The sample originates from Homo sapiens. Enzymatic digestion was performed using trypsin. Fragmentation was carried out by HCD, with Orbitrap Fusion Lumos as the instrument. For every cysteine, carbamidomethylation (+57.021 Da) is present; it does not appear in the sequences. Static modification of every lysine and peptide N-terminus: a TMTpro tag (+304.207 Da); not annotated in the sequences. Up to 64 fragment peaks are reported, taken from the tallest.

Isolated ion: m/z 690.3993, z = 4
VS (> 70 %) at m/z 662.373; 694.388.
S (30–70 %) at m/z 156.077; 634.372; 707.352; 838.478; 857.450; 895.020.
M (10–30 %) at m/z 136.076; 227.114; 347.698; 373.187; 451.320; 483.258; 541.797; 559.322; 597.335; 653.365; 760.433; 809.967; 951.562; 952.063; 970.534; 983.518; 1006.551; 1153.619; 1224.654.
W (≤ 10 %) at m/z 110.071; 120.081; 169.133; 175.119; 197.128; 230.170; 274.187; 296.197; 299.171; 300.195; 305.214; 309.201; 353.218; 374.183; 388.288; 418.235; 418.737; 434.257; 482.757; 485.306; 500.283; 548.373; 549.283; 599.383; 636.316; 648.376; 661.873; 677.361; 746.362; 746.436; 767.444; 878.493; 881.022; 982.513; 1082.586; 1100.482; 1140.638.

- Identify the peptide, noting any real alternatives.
  EDSAPSKPVVGIIYPPPEVR 0.99

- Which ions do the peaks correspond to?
  y6 at 694.39, b7++ at 662.37, b11++ at 838.48, y7 at 857.45, b4 at 707.35, b12++ at 895.02, y6++ at 347.70, y5 at 597.34, b9++ at 760.43, b7-H2O++ at 653.37, b10++ at 809.97, y8 at 970.53, imm. Y at 136.08, b13++ iso1 at 952.06, y4-NH3 at 483.26, b13++ at 951.56, b3 at 636.32, PV-CO internal at 169.13, PV internal at 197.13, y5++ at 299.17, y2 at 274.19, b2 at 549.28, y4 at 500.28, PVVG internal at 353.22, whole tag at 305.21, PVV internal at 296.20, b1 at 434.26, y1 at 175.12, y10 at 1140.64, y6-NH3 at 677.36